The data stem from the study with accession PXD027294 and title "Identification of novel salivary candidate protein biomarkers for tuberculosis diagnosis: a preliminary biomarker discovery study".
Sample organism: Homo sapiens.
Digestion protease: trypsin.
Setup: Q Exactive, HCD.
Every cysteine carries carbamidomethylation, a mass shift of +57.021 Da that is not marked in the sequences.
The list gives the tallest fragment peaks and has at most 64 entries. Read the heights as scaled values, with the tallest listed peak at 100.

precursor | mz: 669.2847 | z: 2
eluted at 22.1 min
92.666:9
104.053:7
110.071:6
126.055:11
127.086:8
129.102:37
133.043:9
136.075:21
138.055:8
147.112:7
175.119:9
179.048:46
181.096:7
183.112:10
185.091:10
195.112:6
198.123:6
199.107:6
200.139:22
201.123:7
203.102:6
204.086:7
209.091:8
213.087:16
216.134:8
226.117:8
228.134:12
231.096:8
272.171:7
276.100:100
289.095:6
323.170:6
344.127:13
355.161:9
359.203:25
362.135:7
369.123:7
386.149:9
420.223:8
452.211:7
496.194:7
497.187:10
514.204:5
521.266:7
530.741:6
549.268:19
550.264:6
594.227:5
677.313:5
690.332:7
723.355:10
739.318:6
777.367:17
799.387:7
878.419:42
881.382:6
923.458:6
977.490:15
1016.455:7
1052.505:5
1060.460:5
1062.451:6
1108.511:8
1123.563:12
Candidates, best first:
1. QPCQPPPQEPC (99%)
Modifications: only the fixed ones | Chemical formula: C55H84N16O19S2 | Theoretical neutral mass: 1336.5540 Da | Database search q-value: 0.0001 | Measured neutral mass: 1336.555 Da | Peptide ends: one end was not made by the enzyme | Stretches of unproven order: Q1-P2, P5-E9
Fragment assignments:
92.666:9 <?>
104.053:7 <?>
110.071:6 <?>
126.055:11 <?>
127.086:8 <?>
129.102:37 <?>
133.043:9 <immonium C(cam)>
136.075:21 <?>
138.055:8 <?>
147.112:7 <?>
175.119:9 <?>
179.048:46 <y(1)>
181.096:7 <?>
183.112:10 <?>
185.091:10 <?>
195.112:6 <?>
198.123:6 <a(2)>
199.107:6 <?>
200.139:22 <?>
201.123:7 <?>
203.102:6 <?>
204.086:7 <?>
209.091:8 <b(2)-NH3>
213.087:16 <?>
216.134:8 <?>
226.117:8 <b(2)>
228.134:12 <?>
231.096:8 <?>
272.171:7 <?>
276.100:100 <y(2)>
289.095:6 <?>
323.170:6 <int(QPP)>
344.127:13 <?>
355.161:9 <int(PQE)>
359.203:25 <?>
362.135:7 <?>
369.123:7 <b(3)-NH3>
386.149:9 <b(3)>
420.223:8 <int(QPPP)>
452.211:7 <int(PPQE)>
496.194:7 <b(4)-H2O>
497.187:10 <b(4)-NH3>
514.204:5 <b(4)>
521.266:7 <?>
530.741:6 <?>
549.268:19 <int(PPPQE)>
550.264:6 <?>
594.227:5 <b(5)-NH3>
677.313:5 <?>
690.332:7 <?>
723.355:10 <?>
739.318:6 <?>
777.367:17 <?>
799.387:7 <?>
878.419:42 <?>
881.382:6 <?>
923.458:6 <?>
977.490:15 <?>
1016.455:7 <?>
1052.505:5 <?>
1060.460:5 <?>
1062.451:6 <b(9)>
1108.511:8 <?>
1123.563:12 <?>